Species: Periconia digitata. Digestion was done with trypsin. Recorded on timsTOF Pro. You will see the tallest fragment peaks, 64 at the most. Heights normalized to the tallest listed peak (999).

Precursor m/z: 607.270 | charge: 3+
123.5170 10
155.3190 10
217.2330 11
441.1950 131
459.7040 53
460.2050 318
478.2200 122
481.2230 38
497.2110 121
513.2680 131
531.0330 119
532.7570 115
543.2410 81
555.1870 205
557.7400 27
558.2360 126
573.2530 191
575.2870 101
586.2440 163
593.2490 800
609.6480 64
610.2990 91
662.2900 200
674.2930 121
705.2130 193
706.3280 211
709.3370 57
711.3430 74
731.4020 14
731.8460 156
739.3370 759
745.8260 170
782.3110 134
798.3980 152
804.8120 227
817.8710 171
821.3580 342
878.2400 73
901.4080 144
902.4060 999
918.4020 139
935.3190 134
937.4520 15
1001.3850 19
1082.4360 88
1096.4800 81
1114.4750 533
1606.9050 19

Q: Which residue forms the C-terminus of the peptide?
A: Residue: arginine (R).

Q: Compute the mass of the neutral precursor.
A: 1818.788 Da, i.e. (m/z − 1.00728) × 3.

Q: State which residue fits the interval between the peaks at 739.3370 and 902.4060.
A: Delta = 163.0690; match: tyrosine (Y) (residue mass 163.0633).

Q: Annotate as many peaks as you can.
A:
ion	m/z
y4	478.2200
y5 +D	593.2490
y6 +L	706.3280
y7 +D	821.3580
y8 +P	918.4020
y8^2	459.7040
y11^2 +LEY	662.2900
b4	497.2110
b5 +L	610.2990
b6 +E	739.3370
b7 +Y	902.4060
b9 +PD	1114.4750
b9^2	557.7400
y4-H2O	460.2050
b9-H2O	1096.4800
a6	711.3430
int. PDLD	441.1950

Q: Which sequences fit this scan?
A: IDMHLEYPDLDESSR
Confidence: 99%

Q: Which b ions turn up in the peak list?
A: b4, b5, b6, b7 and b9.